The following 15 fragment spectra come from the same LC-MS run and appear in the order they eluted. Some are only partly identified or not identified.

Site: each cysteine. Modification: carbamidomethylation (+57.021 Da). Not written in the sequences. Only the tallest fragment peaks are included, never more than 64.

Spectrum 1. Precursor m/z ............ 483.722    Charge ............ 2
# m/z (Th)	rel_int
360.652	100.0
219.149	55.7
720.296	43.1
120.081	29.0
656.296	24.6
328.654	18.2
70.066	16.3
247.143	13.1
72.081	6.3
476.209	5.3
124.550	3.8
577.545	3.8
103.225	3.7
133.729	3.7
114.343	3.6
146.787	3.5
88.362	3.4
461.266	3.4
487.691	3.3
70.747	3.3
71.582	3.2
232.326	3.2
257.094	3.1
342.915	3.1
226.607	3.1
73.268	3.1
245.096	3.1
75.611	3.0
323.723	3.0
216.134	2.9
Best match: FVPM(ox)EGDR
P(correct): 0.65
Could also be: none found
Fragment annotation: y6++ at 360.652; a2 at 219.149; y6 at 720.296; Imm-F at 120.081; y6-CH4SO at 656.296; y6-CH4SO++ at 328.654; Imm-P at 70.066; b2 at 247.143; Imm-V at 72.081; y4 at 476.209; internal-PM(ox) at 245.096

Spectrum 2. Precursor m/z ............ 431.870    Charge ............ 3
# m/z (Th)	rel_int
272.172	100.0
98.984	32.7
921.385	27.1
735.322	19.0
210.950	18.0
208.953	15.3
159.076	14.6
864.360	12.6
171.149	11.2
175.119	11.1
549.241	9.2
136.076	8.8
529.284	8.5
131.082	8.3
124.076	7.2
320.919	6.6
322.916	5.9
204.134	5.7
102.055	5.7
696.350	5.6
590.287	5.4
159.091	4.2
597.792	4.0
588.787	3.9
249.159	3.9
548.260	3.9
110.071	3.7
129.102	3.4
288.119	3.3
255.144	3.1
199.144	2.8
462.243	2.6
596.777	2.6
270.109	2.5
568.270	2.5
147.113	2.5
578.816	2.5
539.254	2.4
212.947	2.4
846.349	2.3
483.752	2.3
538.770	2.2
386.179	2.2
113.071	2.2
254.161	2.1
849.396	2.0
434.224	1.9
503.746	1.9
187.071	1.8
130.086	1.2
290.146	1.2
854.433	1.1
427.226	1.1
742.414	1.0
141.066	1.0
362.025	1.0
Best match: TGEWYNRDPR
P(correct): 0.99
Could also be: none found
Monoisotopic mass: 1292.5898 Da
Fragment annotation: y2 at 272.172; b2 at 159.076; y1 at 175.119; internal-YNRD at 549.241; Imm-Y at 136.076; a2 at 131.082; Imm-E at 102.055; Imm-W at 159.091; b3 at 288.119; y2-NH3 at 255.144; y9++ at 596.777; b3-H2O at 270.109; y8++ at 568.270; internal-NRD at 386.179; y2-H2O at 254.161; y7++ at 503.746; b2-H2O at 141.066

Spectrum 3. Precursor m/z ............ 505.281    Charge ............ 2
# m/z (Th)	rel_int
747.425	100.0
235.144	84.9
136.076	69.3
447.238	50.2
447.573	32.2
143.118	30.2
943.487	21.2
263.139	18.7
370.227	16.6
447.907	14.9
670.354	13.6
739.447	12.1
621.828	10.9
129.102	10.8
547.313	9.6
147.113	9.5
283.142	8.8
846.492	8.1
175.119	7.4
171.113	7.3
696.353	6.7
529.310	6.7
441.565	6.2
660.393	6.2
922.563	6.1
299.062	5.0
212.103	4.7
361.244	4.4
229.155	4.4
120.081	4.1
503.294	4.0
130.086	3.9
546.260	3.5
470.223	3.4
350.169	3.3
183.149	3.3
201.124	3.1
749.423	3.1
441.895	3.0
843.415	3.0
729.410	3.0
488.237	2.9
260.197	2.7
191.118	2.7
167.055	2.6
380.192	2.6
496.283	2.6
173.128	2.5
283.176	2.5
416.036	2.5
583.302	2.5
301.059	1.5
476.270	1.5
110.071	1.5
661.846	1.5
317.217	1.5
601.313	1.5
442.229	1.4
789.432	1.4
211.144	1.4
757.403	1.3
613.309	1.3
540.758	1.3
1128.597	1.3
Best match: YVSLADTIK
P(correct): 0.99
Could also be: none found
Monoisotopic mass: 1008.5492 Da
Fragment annotation: y7 at 747.425; a2 at 235.144; Imm-Y at 136.076; b2 at 263.139; y1-H2O at 129.102; y5 at 547.313; y1 at 147.113; y8 at 846.492; y6 at 660.393; y3 at 361.244; y1-NH3 at 130.086; b3 at 350.169; internal-SL at 201.124; y7-H2O at 729.410; y2 at 260.197; internal-SL-CO at 173.128; y4 at 476.270

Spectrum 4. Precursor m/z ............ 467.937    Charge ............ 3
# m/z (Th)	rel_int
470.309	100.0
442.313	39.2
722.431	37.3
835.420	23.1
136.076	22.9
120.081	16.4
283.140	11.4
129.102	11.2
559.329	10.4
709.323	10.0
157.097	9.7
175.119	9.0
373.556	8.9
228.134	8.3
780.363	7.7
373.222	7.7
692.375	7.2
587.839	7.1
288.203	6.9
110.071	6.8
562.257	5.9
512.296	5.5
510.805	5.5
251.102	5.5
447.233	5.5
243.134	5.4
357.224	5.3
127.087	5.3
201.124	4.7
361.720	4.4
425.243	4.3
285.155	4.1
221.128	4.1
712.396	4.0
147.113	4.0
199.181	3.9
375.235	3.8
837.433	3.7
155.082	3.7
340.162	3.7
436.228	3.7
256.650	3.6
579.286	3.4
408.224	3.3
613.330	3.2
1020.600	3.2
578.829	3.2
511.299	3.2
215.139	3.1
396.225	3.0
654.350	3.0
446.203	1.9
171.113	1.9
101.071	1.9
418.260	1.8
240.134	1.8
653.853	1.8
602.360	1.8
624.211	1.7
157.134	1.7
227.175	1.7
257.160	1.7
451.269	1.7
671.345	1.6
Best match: GGLGPGQIPIHSIR
P(correct): 0.99
Could also be: none found
Monoisotopic mass: 1400.7888 Da
Fragment annotation: y6 at 722.431; internal-PGQ at 283.140; y10++ at 559.329; y1 at 175.119; b3 at 228.134; y11++ at 587.839; y2 at 288.203; Imm-H at 110.071; y4 at 512.296; y9++ at 510.805; y3-H2O at 357.224; y6++ at 361.720; b4 at 285.155; y3 at 375.235; internal-GPGQ at 340.162; y4++ at 256.650; y9 at 1020.600; y11-H2O++ at 578.829; internal-PGQI at 396.225; Imm-Q at 101.071; y7++ at 418.260; a4 at 257.160; internal-IHSI at 451.269

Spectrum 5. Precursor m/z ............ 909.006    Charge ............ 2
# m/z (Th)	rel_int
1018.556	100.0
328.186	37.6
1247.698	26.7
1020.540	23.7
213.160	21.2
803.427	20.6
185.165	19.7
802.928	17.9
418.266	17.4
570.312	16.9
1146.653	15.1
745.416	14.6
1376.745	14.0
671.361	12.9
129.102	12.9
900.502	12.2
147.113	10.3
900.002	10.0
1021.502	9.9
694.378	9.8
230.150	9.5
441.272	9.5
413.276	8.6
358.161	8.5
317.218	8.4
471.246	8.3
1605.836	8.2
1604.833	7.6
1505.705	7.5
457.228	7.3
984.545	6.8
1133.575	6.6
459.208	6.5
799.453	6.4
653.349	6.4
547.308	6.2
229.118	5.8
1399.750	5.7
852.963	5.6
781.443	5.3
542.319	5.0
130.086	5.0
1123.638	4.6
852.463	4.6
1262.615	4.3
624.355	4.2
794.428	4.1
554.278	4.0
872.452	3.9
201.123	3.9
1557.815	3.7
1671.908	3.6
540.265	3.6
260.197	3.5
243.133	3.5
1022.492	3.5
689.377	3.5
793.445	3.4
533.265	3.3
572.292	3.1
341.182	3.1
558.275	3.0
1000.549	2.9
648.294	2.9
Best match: LVDLETKPQVFETGIK
P(correct): 0.99
Could also be: none found
Monoisotopic mass: 1815.9982 Da
Fragment annotation: y9 at 1018.556; b3 at 328.186; y11 at 1247.698; b2 at 213.160; y14++ isotope at 803.427; a2 at 185.165; y14++ at 802.928; y4 at 418.266; b5 at 570.312; y10 at 1146.653; y13++ at 745.416; y12 at 1376.745; b6 at 671.361; y1-H2O at 129.102; precursor-H2O++ isotope at 900.502; y1 at 147.113; precursor-H2O++ at 900.002; y6 at 694.378; internal-TK at 230.150; b4 at 441.272; a4 at 413.276; internal-DLE at 358.161; y3 at 317.218; internal-VDLE at 457.228; internal-DLET at 459.208; b7 at 799.453; b6-H2O at 653.349; y5 at 547.308; internal-DL at 229.118; b12 at 1399.750; y15++ isotope at 852.963; b7-H2O at 781.443; a5 at 542.319; y1-NH3 at 130.086; b10 at 1123.638; y15++ at 852.463; y11++ at 624.355; internal-DL-CO at 201.123; b14 at 1557.815; y2 at 260.197; internal-LE at 243.133; y7 at 793.445; y9-H2O at 1000.549

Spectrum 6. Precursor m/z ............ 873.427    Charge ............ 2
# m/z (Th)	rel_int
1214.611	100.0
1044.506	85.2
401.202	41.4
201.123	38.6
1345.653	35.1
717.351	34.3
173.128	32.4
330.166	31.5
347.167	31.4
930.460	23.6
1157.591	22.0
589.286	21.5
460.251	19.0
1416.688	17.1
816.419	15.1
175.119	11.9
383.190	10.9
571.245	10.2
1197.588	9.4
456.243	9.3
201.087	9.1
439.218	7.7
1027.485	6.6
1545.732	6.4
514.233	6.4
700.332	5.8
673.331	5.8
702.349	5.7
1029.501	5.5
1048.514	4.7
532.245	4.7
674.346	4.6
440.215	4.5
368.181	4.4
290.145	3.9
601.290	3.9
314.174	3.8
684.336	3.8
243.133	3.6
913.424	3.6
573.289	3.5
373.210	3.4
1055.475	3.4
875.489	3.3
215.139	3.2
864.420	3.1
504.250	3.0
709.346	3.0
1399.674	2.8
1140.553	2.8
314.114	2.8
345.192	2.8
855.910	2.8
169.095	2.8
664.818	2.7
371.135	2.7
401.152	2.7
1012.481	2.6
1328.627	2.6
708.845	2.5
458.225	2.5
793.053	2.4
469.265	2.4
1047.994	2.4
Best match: SLEAMGINNVQELGDR
P(correct): 0.99
Could also be: none found
Monoisotopic mass: 1744.8414 Da
Fragment annotation: y11 at 1214.611; y9 at 1044.506; b4 at 401.202; b2 at 201.123; y12 at 1345.653; y6 at 717.351; a2 at 173.128; b3 at 330.166; y3 at 347.167; y8 at 930.460; y10 at 1157.591; y4 at 460.251; y13 at 1416.688; y7 at 816.419; y1 at 175.119; b4-H2O at 383.190; y11-NH3 at 1197.588; internal-EA at 201.087; y9-NH3 at 1027.485; y14 at 1545.732; b5-H2O at 514.233; y6-NH3 at 700.332; y12++ at 673.331; b7 at 702.349; b10 at 1029.501; b5 at 532.245; y2 at 290.145; b7-H2O at 684.336; internal-LE at 243.133; a4 at 373.210; internal-LE-CO at 215.139; precursor-H2O++ at 864.420; a5 at 504.250; y13++ isotope at 709.346; y12-NH3++ at 664.818; b10-NH3 at 1012.481; y12-NH3 at 1328.627; y13++ at 708.845

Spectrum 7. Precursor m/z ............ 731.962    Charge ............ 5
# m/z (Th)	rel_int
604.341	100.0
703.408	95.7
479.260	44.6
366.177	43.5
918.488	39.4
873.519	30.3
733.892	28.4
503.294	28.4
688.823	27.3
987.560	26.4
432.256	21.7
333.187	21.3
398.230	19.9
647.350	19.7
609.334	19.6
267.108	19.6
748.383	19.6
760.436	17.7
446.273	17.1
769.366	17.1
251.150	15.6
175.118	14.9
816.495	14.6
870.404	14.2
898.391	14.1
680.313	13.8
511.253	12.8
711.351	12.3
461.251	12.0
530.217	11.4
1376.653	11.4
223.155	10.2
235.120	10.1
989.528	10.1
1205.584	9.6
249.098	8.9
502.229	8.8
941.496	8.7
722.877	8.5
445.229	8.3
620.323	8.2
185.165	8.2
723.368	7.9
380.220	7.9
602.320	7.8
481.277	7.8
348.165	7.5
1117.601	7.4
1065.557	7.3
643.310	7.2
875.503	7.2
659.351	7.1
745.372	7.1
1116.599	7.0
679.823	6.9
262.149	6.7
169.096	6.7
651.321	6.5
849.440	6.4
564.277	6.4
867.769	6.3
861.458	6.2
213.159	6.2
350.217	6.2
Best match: HLVLGAVETYPHIPIAMHQDHGNSPATCYSAIR
P(correct): 0.90
Could also be: none found
Monoisotopic mass: 3654.7824 Da
Fragment annotation: y5 at 609.334; y4 at 446.273; y6 at 769.366; b2 at 251.150; y1 at 175.118; y7 at 870.404; y16-H2O++ at 898.391; a2 at 223.155; b10-H2O at 1065.557; b12++ at 659.351; b3 at 350.217

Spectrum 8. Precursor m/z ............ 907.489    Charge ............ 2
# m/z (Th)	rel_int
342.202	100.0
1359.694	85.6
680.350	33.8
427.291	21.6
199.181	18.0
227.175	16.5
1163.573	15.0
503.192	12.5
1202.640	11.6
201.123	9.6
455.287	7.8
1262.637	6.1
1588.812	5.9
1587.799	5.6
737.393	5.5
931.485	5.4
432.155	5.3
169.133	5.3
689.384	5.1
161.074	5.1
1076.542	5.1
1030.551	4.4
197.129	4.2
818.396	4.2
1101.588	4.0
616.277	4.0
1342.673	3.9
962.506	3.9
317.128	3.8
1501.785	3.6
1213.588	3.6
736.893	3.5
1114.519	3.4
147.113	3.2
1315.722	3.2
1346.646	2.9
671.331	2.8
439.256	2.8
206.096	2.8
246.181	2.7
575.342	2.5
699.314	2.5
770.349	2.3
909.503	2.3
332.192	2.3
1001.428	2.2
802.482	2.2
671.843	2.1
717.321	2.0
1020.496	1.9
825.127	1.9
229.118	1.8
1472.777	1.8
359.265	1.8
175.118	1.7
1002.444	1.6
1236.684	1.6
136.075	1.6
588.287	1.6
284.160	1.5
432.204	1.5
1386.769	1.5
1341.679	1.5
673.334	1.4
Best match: LIDIPVSNCINSEIVK
P(correct): 0.99
Could also be: none found
Monoisotopic mass: 1812.9655 Da
Fragment annotation: b3 at 342.202; y12 at 1359.694; y12++ at 680.350; a4 at 427.291; a2 at 199.181; b2 at 227.175; y10 at 1163.573; internal-ID-CO at 201.123; b4 at 455.287; y11 at 1262.637; y14 isotope at 1588.812; y14 at 1587.799; y13++ isotope at 737.393; internal-PV-CO at 169.133; y6 at 689.384; y9 at 1076.542; internal-PV at 197.129; y12-NH3 at 1342.673; y8 at 962.506; y13++ at 736.893; y1 at 147.113; internal-IDIP at 439.256; y2 at 246.181; y5 at 575.342; y12-NH3++ at 671.843; internal-ID at 229.118; y13 at 1472.777; y3 at 359.265; internal-PVS at 284.160; y12-H2O at 1341.679

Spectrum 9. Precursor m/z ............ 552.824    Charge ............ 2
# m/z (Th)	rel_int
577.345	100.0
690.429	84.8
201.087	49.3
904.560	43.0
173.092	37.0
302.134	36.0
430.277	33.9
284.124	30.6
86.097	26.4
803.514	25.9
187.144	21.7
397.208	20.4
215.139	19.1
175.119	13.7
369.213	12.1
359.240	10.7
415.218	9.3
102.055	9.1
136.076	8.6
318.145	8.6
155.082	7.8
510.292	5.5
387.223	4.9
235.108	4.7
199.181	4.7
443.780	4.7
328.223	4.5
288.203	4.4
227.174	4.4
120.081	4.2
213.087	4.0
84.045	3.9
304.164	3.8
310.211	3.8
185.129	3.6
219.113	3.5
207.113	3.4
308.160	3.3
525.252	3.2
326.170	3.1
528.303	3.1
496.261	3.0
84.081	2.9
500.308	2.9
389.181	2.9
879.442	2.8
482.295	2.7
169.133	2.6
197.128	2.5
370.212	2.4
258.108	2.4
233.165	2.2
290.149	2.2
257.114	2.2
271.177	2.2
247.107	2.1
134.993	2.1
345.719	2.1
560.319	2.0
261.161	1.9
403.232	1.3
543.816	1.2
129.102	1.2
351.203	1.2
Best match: AETLLFAALR
P(correct): 0.99
Could also be: none found
Monoisotopic mass: 1103.6339 Da
Fragment annotation: y5 at 577.345; y6 at 690.429; b2 at 201.087; y8 at 904.560; a2 at 173.092; b3 at 302.134; y4 at 430.277; b3-H2O at 284.124; Imm-L/I at 86.097; y7 at 803.514; internal-TL-CO at 187.144; b4-H2O at 397.208; internal-TL at 215.139; y1 at 175.119; y3 at 359.240; b4 at 415.218; Imm-E at 102.055; b5-H2O at 510.292; a4 at 387.223; internal-LL-CO at 199.181; y8-H2O++ at 443.780; internal-TLL at 328.223; y2 at 288.203; internal-LL at 227.174; Imm-F at 120.081; Imm-E-H2O at 84.045; internal-TLL-H2O at 310.211; internal-AL at 185.129; internal-FA at 219.113; b5 at 528.303; a5 at 500.308; internal-TL-H2O at 197.128; internal-LF-CO at 233.165; internal-FAA at 290.149; y2-NH3 at 271.177; y6++ at 345.719; y5-NH3 at 560.319; internal-LF at 261.161; internal-LFAA at 403.232; precursor-H2O++ at 543.816

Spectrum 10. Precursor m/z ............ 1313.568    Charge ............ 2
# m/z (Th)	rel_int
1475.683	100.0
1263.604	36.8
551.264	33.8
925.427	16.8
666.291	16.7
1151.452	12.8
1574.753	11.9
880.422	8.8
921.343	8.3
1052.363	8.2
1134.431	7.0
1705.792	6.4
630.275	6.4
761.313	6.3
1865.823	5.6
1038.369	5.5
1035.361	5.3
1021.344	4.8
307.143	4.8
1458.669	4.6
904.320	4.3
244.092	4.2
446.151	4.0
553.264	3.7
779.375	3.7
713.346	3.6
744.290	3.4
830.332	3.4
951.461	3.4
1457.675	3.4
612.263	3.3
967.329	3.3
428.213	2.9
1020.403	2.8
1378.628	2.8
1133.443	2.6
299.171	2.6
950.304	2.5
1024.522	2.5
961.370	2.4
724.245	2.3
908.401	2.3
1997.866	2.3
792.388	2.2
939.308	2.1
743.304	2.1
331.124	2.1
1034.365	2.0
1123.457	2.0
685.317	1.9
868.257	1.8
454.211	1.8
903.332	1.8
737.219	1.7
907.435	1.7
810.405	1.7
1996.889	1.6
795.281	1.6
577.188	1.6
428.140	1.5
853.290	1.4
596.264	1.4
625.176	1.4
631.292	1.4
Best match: AINESDMCMVPDPNTATIDPFCK
P(correct): 0.99
Could also be: none found
Monoisotopic mass: 2625.1219 Da
Fragment annotation: y13 at 1475.683; y11 at 1263.604; y4 at 551.264; y5 at 666.291; b10 at 1151.452; y14 at 1574.753; y7 at 880.422; b8 at 921.343; b10-NH3 at 1134.431; y15 at 1705.792; b6 at 630.275; b7 at 761.313; y16 at 1865.823; b9-NH3 at 1035.361; y2 at 307.143; y13-H2O isotope at 1458.669; b8-NH3 at 904.320; internal-NE at 244.092; internal-NESD at 446.151; y6 at 779.375; b7-NH3 at 744.290; y8 at 951.461; y13-H2O at 1457.675; b6-H2O at 612.263; b4 at 428.213; y12 at 1378.628; b10-H2O at 1133.443; b3 at 299.171; b7-H2O at 743.304; internal-NES at 331.124; b9-H2O at 1034.365; a10 at 1123.457; y3 at 454.211; b8-H2O at 903.332; internal-PDPNTA at 596.264

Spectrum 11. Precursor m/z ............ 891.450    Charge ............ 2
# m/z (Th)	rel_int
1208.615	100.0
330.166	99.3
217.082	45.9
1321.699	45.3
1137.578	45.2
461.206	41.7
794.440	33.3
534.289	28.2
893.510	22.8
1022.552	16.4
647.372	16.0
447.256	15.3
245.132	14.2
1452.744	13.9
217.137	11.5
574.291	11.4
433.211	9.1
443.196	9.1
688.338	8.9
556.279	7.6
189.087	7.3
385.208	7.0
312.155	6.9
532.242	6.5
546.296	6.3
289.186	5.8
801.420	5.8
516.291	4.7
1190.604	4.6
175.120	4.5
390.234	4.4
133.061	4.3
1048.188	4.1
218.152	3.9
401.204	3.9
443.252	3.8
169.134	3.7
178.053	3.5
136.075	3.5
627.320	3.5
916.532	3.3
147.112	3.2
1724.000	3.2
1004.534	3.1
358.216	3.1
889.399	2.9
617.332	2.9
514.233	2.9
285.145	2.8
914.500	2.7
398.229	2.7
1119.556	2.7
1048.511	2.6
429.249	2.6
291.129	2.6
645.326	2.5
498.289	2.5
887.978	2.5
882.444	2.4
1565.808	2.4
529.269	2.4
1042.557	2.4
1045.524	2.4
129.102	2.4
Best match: SELMIADEVFLSGTAAK
P(correct): 0.99
Could also be: none found
Monoisotopic mass: 1780.8917 Da
Fragment annotation: y12 at 1208.615; b3 at 330.166; b2 at 217.082; y13 at 1321.699; y11 at 1137.578; b4 at 461.206; y8 at 794.440; y6 at 534.289; y9 at 893.510; y10 at 1022.552; y7 at 647.372; y5 at 447.256; internal-LM at 245.132; y14 at 1452.744; internal-LM-CO at 217.137; b5 at 574.291; a4 at 433.211; b4-H2O at 443.196; b5-H2O at 556.279; a2 at 189.087; b3-H2O at 312.155; a5 at 546.296; y3 at 289.186; y12-H2O at 1190.604; y4 at 390.234; y2 at 218.152; b6-H2O at 627.320; y1 at 147.112; y10-H2O at 1004.534; internal-LMI at 358.216; b8 at 889.399; a6 at 617.332; y5-H2O at 429.249; b6 at 645.326; precursor-H2O++ at 882.444; y1-H2O at 129.102

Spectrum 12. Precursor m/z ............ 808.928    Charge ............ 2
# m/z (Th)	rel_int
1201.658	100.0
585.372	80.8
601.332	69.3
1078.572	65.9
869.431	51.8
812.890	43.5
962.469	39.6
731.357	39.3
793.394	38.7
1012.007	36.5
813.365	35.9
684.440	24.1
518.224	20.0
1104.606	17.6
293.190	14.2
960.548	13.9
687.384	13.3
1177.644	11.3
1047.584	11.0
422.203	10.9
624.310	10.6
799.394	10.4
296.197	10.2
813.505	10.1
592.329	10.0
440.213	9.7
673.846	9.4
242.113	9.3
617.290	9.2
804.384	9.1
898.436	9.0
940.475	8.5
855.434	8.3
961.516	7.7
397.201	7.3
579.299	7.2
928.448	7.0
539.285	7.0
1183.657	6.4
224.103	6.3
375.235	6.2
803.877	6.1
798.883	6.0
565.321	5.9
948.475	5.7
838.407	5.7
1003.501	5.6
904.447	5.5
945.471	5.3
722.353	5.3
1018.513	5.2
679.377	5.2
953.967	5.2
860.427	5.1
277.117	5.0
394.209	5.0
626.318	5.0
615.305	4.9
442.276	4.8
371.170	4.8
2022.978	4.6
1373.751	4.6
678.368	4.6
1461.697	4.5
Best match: ENPVVPSVYWIWK
P(correct): 0.90
Could also be: none found
Monoisotopic mass: 1615.8399 Da
Fragment annotation: y8 at 1078.572; y11++ at 687.384; y9 at 1177.644; b4-H2O at 422.203; b4 at 440.213; b5 at 539.285; y11 at 1373.751; y11-H2O++ at 678.368

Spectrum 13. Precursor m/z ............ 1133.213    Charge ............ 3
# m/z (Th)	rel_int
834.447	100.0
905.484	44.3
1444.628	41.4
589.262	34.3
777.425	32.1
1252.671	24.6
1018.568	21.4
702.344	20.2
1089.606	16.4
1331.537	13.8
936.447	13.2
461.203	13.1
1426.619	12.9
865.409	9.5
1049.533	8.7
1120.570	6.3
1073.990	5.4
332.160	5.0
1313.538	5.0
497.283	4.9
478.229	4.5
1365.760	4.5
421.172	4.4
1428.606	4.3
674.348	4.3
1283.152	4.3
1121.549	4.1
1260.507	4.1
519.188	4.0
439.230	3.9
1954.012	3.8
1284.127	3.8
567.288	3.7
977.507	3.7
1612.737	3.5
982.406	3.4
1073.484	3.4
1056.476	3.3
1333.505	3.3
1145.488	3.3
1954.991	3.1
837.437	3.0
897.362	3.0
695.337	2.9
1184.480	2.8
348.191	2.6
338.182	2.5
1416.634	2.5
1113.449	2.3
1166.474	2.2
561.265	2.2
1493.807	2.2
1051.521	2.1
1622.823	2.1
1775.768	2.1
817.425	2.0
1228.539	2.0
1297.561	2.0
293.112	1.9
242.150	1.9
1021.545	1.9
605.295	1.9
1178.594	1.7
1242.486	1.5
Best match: IFASEFGDDYDAIPAYEQIYALAGPIQTYR
P(correct): 0.99
Could also be: none found
Monoisotopic mass: 3396.6190 Da
Fragment annotation: y7 at 834.447; y8 at 905.484; b13 at 1444.628; internal-PAYEQ at 589.262; y6 at 777.425; y11 at 1252.671; y9 at 1018.568; internal-PAYEQI at 702.344; y10 at 1089.606; b12 at 1331.537; internal-PAYE at 461.203; b13-H2O at 1426.619; internal-PAY at 332.160; b12-H2O at 1313.538; y12 at 1365.760; internal-YEQ at 421.172; b11 at 1260.507; y3 at 439.230; y17 at 1954.012; y4 at 567.288; y17++ at 977.507; b9 at 982.406; b10 at 1145.488; b6 at 695.337; internal-IYA at 348.191; y2 at 338.182; a13 at 1416.634; y13 at 1493.807; b16 at 1775.768; y7-NH3 at 817.425; internal-YE at 293.112; internal-QI at 242.150; b11-H2O at 1242.486

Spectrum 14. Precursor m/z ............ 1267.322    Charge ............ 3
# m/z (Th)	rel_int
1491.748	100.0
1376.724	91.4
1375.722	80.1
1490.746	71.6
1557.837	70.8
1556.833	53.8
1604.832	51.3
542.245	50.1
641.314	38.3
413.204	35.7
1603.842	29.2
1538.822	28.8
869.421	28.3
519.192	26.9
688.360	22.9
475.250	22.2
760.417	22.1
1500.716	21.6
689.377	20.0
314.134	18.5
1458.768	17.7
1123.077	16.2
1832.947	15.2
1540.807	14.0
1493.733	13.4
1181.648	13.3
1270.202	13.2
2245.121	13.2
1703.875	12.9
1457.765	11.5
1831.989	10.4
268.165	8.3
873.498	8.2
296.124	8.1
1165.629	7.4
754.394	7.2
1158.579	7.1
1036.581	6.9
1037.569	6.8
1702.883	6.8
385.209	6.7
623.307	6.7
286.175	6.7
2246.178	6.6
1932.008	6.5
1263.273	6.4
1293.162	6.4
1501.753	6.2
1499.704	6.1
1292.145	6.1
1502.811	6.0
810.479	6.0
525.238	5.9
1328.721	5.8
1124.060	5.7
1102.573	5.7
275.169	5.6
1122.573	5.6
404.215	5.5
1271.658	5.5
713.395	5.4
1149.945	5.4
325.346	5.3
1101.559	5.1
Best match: LTAIGPGTVTAAQFEVPSEVEVIDPNQYIATLAEGAK
P(correct): 0.90
Could also be: none found
Monoisotopic mass: 3798.9568 Da
Fragment annotation: y14 isotope at 1491.748; y13 isotope at 1376.724; y13 at 1375.722; y14 at 1490.746; b16 isotope at 1557.837; b16 at 1556.833; y15 isotope at 1604.832; internal-PSEVE at 542.245; internal-PSEVEV at 641.314; internal-EVPS at 413.204; y15 at 1603.842; b16-H2O at 1538.822; y13++ at 688.360; y5 at 475.250; y8 at 760.417; y7 at 689.377; internal-PSE at 314.134; b15 isotope at 1458.768; b13 at 1181.648; y16 isotope at 1703.875; b15 at 1457.765; b3-H2O at 268.165; y9 at 873.498; internal-PSE-H2O at 296.124; y10 at 1036.581; y16 at 1702.883; b3 at 286.175; b9 at 810.479; b14 at 1328.721; y3 at 275.169; y21++ at 1122.573; y4 at 404.215

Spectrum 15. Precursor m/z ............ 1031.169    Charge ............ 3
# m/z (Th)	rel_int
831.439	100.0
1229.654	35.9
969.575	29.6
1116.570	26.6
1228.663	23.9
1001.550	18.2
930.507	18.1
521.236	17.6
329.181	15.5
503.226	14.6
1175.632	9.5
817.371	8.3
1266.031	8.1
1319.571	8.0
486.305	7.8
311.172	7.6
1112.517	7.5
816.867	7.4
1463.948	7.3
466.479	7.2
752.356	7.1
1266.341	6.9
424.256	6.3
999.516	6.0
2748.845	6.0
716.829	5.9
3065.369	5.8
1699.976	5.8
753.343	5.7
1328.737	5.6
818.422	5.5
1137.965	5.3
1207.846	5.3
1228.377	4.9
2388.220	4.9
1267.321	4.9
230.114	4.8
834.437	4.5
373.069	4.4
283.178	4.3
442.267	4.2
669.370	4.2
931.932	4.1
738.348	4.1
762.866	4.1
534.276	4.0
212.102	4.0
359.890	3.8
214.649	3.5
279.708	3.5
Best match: GTSFGAPCAQENVLAEMVIDAVPSIEMVR
P(correct): 0.90
Could also be: none found
Monoisotopic mass: 3090.4824 Da
Fragment annotation: y7 at 831.439; y11 at 1229.654; y10 at 1116.570; y9 at 1001.550; y8 at 930.507; b6 at 521.236; b6-H2O at 503.226; b13 at 1319.571; y12 at 1328.737; y4 at 534.276

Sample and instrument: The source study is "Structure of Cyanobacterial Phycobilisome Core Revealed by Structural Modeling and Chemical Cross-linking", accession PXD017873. The sample material stems from Synechocystis sp. PCC 6803 substr. GT-S. Sample conditions: treatment: BS3 chemical cross-linking. The proteins had been digested by trypsin. The instrument used was Q Exactive HF.